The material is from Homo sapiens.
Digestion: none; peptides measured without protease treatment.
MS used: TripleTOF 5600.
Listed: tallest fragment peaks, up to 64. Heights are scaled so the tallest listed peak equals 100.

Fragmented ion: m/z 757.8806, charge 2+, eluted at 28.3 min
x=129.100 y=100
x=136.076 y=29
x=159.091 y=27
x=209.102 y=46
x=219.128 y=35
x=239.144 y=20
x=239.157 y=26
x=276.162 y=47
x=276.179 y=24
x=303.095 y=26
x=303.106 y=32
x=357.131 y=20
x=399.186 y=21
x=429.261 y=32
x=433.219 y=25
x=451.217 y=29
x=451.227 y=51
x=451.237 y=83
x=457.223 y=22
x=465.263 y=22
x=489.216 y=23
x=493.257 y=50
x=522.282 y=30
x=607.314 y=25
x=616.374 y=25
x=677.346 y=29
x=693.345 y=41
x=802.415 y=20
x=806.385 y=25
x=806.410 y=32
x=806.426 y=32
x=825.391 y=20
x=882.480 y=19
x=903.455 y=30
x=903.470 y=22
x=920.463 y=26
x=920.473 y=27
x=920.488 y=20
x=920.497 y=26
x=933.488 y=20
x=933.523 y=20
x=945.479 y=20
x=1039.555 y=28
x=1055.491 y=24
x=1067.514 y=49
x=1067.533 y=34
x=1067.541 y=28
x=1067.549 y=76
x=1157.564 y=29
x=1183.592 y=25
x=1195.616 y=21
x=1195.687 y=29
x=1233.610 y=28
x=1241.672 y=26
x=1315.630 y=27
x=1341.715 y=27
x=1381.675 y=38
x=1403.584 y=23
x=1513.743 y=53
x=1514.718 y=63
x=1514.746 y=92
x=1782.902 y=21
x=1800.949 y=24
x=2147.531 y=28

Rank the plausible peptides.
- (ac)-TAVHAGNINFKWD (secure, 99%)

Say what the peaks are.
159.091 imm. W | 433.219 b4-H2O | 451.227 b4 | 522.282 b5 | 677.346 y12-H2O²⁺ | 693.345 b7 | 806.410 b8 | 903.455 b9-NH3 | 920.463 b9 | 1067.533 b10 | 1183.592 y10-H2O | 1195.616 b11 | 1381.675 b12 | 1514.746 prec

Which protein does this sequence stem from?
Catenin alpha-1 (CTNNA1, P35221), residues 2 to 14.